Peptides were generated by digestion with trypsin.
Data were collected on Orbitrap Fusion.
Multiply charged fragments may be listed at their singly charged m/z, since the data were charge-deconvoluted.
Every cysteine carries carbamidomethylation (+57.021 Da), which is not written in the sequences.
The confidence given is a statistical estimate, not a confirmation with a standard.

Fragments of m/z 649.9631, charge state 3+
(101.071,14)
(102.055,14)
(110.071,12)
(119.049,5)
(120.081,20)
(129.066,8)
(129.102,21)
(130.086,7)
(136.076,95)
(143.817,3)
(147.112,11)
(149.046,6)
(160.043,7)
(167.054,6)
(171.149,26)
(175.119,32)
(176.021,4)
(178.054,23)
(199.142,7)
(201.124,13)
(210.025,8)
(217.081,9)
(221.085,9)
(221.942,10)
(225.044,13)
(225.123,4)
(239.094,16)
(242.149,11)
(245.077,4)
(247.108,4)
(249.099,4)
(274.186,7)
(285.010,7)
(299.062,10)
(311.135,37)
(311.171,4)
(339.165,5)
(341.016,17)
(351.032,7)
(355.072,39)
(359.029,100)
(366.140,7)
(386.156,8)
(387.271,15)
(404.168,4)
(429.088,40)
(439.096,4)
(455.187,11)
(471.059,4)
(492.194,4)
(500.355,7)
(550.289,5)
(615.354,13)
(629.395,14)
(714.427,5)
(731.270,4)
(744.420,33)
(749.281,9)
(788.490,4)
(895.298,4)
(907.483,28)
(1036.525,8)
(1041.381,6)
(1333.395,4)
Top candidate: EHHTDEYEYDELIVR, near certain, 99%
Mass error: +1.5 ppm | Bond coverage: 10 of 14 | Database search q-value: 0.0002 | Protein match: Protein-glutamine gamma-glutamyltransferase K (TGM1, P22735) | Species: Homo sapiens | Stretches of unproven order: E1-H3, T4-E6
What each peak is: a1 102.06, immonium H 110.07, immonium Y 136.08, y1 175.12, b2-H2O 249.10, y2 274.19, b6-H2O++ 366.14, b3-H2O 386.16, y3 387.27, b3 404.17, y4 500.36, y5 629.40, b6-H2O 731.27, y6 744.42, b6 749.28, y7 907.48, y8 1036.53, b8 1041.38